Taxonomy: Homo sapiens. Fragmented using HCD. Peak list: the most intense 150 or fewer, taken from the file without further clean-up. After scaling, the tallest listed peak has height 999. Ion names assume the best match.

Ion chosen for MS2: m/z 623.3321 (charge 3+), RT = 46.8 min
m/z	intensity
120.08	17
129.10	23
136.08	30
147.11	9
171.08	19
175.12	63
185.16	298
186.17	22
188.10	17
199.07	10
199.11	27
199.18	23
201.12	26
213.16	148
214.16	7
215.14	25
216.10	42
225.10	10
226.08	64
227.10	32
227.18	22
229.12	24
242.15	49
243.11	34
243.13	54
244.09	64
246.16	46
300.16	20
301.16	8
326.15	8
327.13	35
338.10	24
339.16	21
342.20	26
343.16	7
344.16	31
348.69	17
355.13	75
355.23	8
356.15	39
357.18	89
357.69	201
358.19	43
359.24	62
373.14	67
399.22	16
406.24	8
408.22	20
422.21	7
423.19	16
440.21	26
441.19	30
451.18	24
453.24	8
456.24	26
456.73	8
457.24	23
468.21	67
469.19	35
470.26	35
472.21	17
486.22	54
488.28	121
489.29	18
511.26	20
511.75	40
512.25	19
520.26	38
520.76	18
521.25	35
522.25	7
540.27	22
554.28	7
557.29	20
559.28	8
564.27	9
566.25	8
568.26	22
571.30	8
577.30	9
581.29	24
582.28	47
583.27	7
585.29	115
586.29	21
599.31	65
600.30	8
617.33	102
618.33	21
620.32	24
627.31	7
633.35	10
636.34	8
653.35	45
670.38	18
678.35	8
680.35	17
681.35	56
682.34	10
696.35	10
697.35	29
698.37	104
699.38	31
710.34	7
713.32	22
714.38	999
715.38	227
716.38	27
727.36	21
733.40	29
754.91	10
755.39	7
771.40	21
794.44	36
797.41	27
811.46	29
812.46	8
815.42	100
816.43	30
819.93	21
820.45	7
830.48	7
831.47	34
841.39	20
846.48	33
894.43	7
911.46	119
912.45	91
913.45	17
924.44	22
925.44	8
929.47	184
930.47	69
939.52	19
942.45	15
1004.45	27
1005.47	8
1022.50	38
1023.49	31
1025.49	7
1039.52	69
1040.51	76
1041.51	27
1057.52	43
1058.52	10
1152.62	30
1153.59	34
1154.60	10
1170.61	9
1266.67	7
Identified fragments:
m/z 175.12: y1 +R
m/z 246.16: y2 +A
m/z 359.24: y3 +I
m/z 488.28: y4 +E
m/z 617.33: y5 +E
m/z 714.38: y6 +P
m/z 357.69: y6++
m/z 815.42: y7 +T
m/z 408.22: y7++
m/z 929.47: y8 +N
m/z 1057.52: y9 +Q
m/z 1170.61: y10 +L
m/z 213.16: b2 +LV
m/z 342.20: b3 +E
m/z 456.24: b4 +N
m/z 585.29: b5 +E
m/z 698.37: b6 +L
m/z 811.46: b7 +L
m/z 939.52: b8 +Q
m/z 697.35: y6-NH3
m/z 348.69: y6-H2O++
m/z 797.41: y7-H2O
m/z 911.46: y8-H2O
m/z 912.45: y8-NH3
m/z 1039.52: y9-H2O
m/z 1040.51: y9-NH3
m/z 520.26: y9-H2O++
m/z 1153.59: y10-NH3
m/z 1266.67: y11-NH3
m/z 633.35: y11-H2O++
m/z 568.26: b5-NH3
m/z 681.35: b6-NH3
m/z 794.44: b7-NH3
m/z 185.16: a2
m/z 557.29: a5
m/z 670.38: a6
m/z 188.10: NT-CO internal
m/z 199.11: TP internal
m/z 199.18: LL-CO internal
m/z 201.12: VE-CO internal
m/z 215.14: EL-CO internal
m/z 216.10: NT internal
m/z 226.08: EN-H2O internal
m/z 227.10: PE internal
m/z 227.18: LL internal
m/z 229.12: VE internal
m/z 242.15: LQ internal
m/z 243.11: QN internal
m/z 243.13: EL internal
m/z 244.09: EN internal
m/z 326.15: QNT-H2O internal
m/z 339.16: NEL-H2O internal
m/z 343.16: VEN internal
m/z 344.16: QNT internal
m/z 355.13: ENE-H2O internal
m/z 355.23: LLQ internal
m/z 357.18: NEL internal
m/z 373.14: ENE internal
m/z 457.24: LQNT internal
m/z 470.26: NELL internal
m/z 472.21: VENE internal
m/z 486.22: ENEL internal
m/z 540.27: PEEIA internal
m/z 186.17: a2 13C
m/z 214.16: b2 13C
m/z 358.19: y6++ 13C
m/z 489.29: y4 13C
m/z 520.76: y9-H2O++ 13C
m/z 586.29: b5 13C
m/z 618.33: y5 13C
m/z 699.38: b6 13C
m/z 715.38: y6 13C
m/z 716.38: y6 13C2
m/z 812.46: b7 13C
m/z 816.43: y7 13C
m/z 913.45: y8-NH3 13C
m/z 930.47: y8 13C
m/z 1041.51: y9-NH3 13C
m/z 1058.52: y9 13C
m/z 1154.60: y10-NH3 13C
Best candidate: LVENELLQNTPEEIAR
Conf.: 0.99
Elemental formula: C80H134N22O29; Calculated monoisotopic mass: 1866.9687 Da; Error: +3.1 ppm; Intensity explained: 78%; Cleavages seen: 14 of 15; From protein: Cytohesin-2 (CYTH2, Q99418); Position in protein: 83-98; Species: Homo sapiens